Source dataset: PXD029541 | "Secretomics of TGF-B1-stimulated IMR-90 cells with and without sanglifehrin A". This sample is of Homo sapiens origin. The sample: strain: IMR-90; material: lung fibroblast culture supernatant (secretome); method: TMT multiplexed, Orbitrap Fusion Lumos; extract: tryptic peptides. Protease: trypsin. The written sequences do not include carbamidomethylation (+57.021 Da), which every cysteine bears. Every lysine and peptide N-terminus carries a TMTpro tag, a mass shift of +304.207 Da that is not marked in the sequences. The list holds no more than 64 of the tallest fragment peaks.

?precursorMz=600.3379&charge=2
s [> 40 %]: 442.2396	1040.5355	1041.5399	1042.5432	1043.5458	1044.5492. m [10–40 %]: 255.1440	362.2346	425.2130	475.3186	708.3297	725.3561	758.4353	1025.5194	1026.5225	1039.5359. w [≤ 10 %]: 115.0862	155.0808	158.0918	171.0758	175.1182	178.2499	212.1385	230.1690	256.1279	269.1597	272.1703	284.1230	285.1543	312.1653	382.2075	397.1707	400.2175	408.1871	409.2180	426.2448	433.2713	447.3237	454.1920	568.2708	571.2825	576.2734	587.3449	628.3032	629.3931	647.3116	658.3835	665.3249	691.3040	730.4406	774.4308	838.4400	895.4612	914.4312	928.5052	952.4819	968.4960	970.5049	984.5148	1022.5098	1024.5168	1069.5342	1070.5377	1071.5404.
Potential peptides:
1. GLPGEP[Oxidation]GPR: medium
Neutral mass: 1198.661 Da
Assigned peaks: 175.1182 y1, 272.1703 y2, 442.2396 y4, 571.2825 y5, 628.3032 y6, 725.3561 y7, 838.4400 y8, 362.2346 b1, 475.3186 b2, 629.3931 b4, 758.4353 b5, 928.5052 b7, 158.0918 y1-17, 255.1440 y2-17, 312.1653 y3-17, 425.2130 y4-17, 708.3297 y7-17, 447.3237 a2, 730.4406 a5, 284.1230 int. PGE, 397.1707 int. PGEP[Oxidation], 454.1920 int. PGEP[Oxidation]G